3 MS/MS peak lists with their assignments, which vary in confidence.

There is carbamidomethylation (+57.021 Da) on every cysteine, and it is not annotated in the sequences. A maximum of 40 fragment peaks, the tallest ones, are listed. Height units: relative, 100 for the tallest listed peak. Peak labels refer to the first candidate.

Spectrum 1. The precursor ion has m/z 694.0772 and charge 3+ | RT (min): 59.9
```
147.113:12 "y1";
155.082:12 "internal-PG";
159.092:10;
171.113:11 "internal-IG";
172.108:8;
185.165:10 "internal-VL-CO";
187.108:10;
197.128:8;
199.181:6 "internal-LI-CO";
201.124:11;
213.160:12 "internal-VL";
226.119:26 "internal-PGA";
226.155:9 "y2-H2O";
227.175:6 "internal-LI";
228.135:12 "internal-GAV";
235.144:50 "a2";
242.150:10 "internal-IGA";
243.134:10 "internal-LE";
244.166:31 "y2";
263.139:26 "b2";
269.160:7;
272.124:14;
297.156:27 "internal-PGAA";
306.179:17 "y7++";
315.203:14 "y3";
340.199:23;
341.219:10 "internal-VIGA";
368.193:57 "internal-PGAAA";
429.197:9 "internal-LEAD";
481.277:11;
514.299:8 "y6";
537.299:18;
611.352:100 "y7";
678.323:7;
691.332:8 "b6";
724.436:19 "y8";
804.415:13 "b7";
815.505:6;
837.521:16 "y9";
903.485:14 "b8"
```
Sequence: YVLEADLVIGAVLIPGAAAPK
Estimated confidence: 0.99
Could also be: n/a

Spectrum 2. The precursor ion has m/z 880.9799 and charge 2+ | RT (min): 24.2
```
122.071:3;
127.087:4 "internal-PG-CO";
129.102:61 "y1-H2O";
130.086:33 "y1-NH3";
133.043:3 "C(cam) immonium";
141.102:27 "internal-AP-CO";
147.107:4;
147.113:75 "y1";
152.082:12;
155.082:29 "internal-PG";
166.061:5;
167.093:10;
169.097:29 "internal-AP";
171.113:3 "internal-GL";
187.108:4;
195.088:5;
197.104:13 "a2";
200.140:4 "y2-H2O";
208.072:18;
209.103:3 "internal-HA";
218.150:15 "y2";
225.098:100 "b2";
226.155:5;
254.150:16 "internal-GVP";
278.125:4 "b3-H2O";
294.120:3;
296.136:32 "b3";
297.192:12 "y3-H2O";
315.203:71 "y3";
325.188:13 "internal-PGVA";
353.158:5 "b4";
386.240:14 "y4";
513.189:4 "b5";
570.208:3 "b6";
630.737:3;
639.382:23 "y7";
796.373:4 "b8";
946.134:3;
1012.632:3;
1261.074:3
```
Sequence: SHAGCGLILGGVPGVAPAK
Estimated confidence: 0.60
Could also be: SHAGCGLLLGGVPGVAPAK, 0.35

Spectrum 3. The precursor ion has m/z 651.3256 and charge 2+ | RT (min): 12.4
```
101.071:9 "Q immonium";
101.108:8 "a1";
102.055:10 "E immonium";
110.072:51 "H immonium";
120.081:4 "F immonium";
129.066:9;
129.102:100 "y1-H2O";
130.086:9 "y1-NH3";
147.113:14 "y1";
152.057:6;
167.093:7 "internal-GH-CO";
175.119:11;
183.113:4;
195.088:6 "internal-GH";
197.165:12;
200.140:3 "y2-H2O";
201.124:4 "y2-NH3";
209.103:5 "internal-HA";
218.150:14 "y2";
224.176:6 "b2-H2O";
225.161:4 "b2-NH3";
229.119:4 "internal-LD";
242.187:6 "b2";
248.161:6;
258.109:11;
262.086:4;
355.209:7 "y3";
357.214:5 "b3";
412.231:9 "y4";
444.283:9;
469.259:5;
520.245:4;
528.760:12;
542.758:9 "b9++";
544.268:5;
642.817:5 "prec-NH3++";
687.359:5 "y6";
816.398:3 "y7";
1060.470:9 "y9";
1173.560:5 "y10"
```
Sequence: KLDEEFQGHAK
Estimated confidence: 0.90
Could also be: n/a

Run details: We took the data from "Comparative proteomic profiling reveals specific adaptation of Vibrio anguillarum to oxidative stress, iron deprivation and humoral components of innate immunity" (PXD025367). Species sampled: Vibrio anguillarum. Protein digestion was performed with trypsin. Acquisition details: instrument Q Exactive, fragmentation HCD.